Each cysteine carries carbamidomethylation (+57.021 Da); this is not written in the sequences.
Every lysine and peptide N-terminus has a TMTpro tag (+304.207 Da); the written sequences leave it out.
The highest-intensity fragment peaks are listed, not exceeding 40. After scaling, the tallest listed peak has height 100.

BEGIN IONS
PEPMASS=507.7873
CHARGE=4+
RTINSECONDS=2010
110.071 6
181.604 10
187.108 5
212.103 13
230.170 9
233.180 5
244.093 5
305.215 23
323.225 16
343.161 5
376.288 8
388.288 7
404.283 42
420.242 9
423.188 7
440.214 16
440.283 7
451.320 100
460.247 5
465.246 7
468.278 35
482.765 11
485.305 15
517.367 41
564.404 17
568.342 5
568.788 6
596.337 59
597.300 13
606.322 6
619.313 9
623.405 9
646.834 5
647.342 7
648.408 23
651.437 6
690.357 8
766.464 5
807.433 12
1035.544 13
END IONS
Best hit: YQPNIDVQDSIK (99%)
Monoisotopic mass: 2027.1185 Da; Mass error: +0.8 ppm; Cleavages seen: 8 of 11; Protein's organism: Mus musculus; Neutral mass: 2027.120 Da
Marked peaks: {"212.103": "int PN", "244.093": "int QD", "305.215": "tag ion", "343.161": "int NID", "440.214": "int PNID", "440.283": "a1", "451.320": "y1", "468.278": "b1", "564.404": "y2", "568.342": "a2", "596.337": "b2", "651.437": "y3", "766.464": "y4", "807.433": "b4", "1035.544": "b6"}

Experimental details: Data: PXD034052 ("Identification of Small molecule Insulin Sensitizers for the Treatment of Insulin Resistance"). Species of origin: Mus musculus. Reduction, alkylation, SP3 cleanup, trypsin/Lys-C digestion, TMTpro-16plex labelling, pooling, basic pH reverse-phase fractionation (24 fractions, 12 analysed), stage-tip desalting, LC-MS/MS on Orbitrap Eclipse. The sample: multiplex: pooled TMTpro-16plex channels of mixed experimental conditions. The sample was digested using trypsin. The spectra come from Orbitrap Eclipse, and fragmentation was by HCD.